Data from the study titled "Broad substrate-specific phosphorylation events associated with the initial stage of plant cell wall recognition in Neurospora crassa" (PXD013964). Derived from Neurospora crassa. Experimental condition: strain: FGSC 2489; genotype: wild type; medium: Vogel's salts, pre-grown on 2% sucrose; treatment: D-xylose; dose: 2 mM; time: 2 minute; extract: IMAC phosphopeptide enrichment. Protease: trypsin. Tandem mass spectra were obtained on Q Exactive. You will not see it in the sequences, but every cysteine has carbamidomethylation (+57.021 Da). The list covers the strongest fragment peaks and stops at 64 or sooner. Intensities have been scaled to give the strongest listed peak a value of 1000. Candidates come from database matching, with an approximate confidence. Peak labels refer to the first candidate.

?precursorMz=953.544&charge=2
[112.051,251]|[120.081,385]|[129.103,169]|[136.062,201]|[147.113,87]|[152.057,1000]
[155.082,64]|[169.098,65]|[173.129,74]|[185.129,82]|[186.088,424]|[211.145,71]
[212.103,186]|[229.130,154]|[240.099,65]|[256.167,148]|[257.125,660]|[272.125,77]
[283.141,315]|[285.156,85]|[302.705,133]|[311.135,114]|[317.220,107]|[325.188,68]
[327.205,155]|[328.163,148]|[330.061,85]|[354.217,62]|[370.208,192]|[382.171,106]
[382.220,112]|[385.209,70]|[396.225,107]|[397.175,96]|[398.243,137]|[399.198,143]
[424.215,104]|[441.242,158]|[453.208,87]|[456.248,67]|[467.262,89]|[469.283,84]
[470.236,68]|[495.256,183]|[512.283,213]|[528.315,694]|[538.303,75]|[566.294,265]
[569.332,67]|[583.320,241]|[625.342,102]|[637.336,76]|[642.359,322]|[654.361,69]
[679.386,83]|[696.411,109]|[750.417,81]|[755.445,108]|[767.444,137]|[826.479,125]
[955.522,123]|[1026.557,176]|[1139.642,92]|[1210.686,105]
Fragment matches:
147.113 y1
317.220 y3
528.315 y5
642.359 y6
755.445 y7
826.479 y8
955.522 y9
1026.557 y10
1139.642 y11
1210.686 y12
186.088 b2
257.125 b3
370.208 b4
441.242 b5
512.283 b6
583.320 b7
696.411 b8
767.444 b9
129.103 y1-18
240.099 b3-17
424.215 b5-17
495.256 b6-17
566.294 b7-17
679.386 b8-17
750.417 b9-17
229.130 a3
185.129 internal-AI
212.103 internal-NP
256.167 internal-AAI
272.125 internal-AEA
283.141 internal-PNA
285.156 internal-NAV
325.188 internal-INP
327.205 internal-AAIA
385.209 internal-AIAE
396.225 internal-AINP
Peptide candidates:
#1 NAAIAAALAIAEAINPNAVK 0.99
Mods: none
Monoisotopic mass: 1905.0684 Da
From protein: Elongation factor 3 (NCU07922, Q7S9Z6)
Position in protein: 114-133
Species: Neurospora crassa
Residues the ladder does not order: N1-A2, P16-N17, A18-V19